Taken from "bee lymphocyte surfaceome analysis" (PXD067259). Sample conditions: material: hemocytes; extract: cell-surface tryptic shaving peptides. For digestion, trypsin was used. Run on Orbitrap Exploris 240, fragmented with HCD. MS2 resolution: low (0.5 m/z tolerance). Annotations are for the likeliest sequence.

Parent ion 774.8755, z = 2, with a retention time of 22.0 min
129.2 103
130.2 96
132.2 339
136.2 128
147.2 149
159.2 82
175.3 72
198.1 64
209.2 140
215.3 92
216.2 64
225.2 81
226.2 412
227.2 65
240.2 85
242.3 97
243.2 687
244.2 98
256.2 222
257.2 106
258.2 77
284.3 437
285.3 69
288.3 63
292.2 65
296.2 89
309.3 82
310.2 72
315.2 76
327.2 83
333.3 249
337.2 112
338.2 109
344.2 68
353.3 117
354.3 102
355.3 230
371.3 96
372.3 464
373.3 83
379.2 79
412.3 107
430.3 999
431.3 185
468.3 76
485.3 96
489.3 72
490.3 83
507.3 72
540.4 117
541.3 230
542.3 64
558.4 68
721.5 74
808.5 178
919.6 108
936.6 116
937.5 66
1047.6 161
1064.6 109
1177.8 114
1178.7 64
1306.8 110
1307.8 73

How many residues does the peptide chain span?
Its length is 12 residues.

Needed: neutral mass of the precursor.
Evaluating 2 × (m/z − 1.00728) gives 1547.736 Da.

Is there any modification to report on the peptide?
The answer is no.

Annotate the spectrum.
| m/z | ion |
|---|---|
| 147.2 | y1 |
| 333.3 | y2 |
| 430.3 | y3 |
| 558.4 | y4 |
| 721.5 | y5 |
| 808.5 | y6 |
| 936.6 | y7 |
| 1064.6 | y8 |
| 1177.8 | y9 |
| 1306.8 | y10 |
| 243.2 | b2 |
| 372.3 | b3 |
| 485.3 | b4 |
| 129.2 | y1-H2O |
| 315.2 | y2-H2O |
| 412.3 | y3-H2O |
| 540.4 | y4-H2O |
| 541.3 | y4-NH3 |
| 919.6 | y7-NH3 |
| 1047.6 | y8-NH3 |
| 225.2 | b2-H2O |
| 226.2 | b2-NH3 |
| 355.3 | b3-NH3 |
| 468.3 | b4-NH3 |
| 215.3 | a2 |
| 344.2 | a3 |
| 136.2 | immonium Y |
| 159.2 | immonium W |
| 373.3 | b3 13C |
| 431.3 | y3 13C |
| 542.3 | y4-NH3 13C |
| 937.5 | y7 13C |
| 1178.7 | y9 13C |
| 1307.8 | y10 13C |

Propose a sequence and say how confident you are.
NQELQQSYQPWK
Reliability: 99%

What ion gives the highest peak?
The ion y3 accounts for m/z 430.3: the last 3 residues (PWK), charge 1+.

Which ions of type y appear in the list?
y1, y2, y3, y4, y5, y6, y7, y8, y9 and y10.

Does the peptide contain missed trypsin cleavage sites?
No site was missed.

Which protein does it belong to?
Bee antiviral protein-1 (bap-1, A0A222LPT2), residues 615 to 626; number of other genes with the same peptide: 1.